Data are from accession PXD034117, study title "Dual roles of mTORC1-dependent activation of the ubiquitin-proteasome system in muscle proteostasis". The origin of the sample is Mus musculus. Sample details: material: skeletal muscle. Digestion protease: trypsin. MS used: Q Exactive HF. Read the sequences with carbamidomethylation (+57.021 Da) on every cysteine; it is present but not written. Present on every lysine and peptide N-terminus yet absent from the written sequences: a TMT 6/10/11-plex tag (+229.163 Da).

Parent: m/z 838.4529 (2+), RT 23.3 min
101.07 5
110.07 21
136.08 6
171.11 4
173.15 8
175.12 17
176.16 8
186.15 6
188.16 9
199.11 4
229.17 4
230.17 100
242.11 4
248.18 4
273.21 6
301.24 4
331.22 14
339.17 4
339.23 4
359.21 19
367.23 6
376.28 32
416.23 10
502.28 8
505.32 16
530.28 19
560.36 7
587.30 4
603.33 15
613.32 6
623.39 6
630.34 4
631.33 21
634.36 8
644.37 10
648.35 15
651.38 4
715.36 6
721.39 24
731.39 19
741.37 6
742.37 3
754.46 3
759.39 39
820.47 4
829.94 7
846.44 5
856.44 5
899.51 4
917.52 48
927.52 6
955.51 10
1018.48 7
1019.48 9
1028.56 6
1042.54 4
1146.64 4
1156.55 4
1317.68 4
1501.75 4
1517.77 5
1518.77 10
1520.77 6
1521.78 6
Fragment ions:
| m/z | ion |
|---|---|
| 376.28 | y1+ +K |
| 505.32 | y2+ +E |
| 634.36 | y3+ +E |
| 721.39 | y4+ +S |
| 820.47 | y5+ +V |
| 917.52 | y6+ +P |
| 1317.68 | y10+ |
| 359.21 | b1+ +E |
| 416.23 | b2+ +G |
| 530.28 | b3+ +N |
| 631.33 | b4+ +T |
| 759.39 | b5+ +Q |
| 856.44 | b6+ +P |
| 955.51 | b7+ +V |
| 1042.54 | b8+ +S |
| 899.51 | y6-H2O+ |
| 1028.56 | y7-NH3+ |
| 613.32 | b4-H2O+ |
| 741.37 | b5-H2O+ |
| 331.22 | a1+ |
| 502.28 | a3+ |
| 603.33 | a4+ |
| 731.39 | a5+ |
| 927.52 | a7+ |
| 829.94 | precursor-NH3++ |
| 101.07 | Imm-Q |
| 230.17 | cleaved tag |
ID: EGNTQPVSEEK (near certain)
Mods: only the fixed ones | Matched intensity: 66% | Bond coverage: 10 of 10 | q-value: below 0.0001 | Protein match: ATPase family gene 2 protein homolog A (Afg2a, Q3UMC0) | Organism: Mus musculus | Observed mass: 1674.891 Da | Residues whose order the peaks leave open: none